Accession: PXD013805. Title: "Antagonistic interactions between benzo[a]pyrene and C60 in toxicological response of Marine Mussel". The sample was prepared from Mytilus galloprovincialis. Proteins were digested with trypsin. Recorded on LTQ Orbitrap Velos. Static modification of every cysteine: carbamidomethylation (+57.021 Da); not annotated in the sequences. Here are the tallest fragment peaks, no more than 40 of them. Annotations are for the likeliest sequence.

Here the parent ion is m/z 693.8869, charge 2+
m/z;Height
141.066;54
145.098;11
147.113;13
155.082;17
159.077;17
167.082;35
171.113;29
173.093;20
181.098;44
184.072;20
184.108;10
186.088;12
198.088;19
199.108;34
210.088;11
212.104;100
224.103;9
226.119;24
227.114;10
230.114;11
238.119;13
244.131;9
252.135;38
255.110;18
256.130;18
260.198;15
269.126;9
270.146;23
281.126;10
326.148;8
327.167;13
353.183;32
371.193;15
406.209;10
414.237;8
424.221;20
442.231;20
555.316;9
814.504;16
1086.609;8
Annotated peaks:
b2-H2O 141.066
y1 147.113
b2 159.077
AGG internal 186.088
b3-H2O 212.104
TAA-H2O internal 226.119
b3 230.114
SAP-H2O internal 238.119
TAA internal 244.131
APT-H2O internal 252.135
SAP internal 256.130
y2 260.198
APT internal 270.146
PTAT internal 371.193
PTATA internal 442.231
PTATAI internal 555.316
y8 814.504
y12 1086.609
Candidates, best first:
#1 GTAAGGSAPTATAILK	fairly high
Elemental formula: C59H103N17O21
Calculated mass: 1385.7514 Da
Precursor error: +5.6 ppm
Matched intensity: 51%
Cleavages seen: 6 of 15
Organism: Mytilus galloprovincialis
Measured neutral mass: 1385.759 Da
Order taken from the database: G1-T2, G5-A8, P9-I14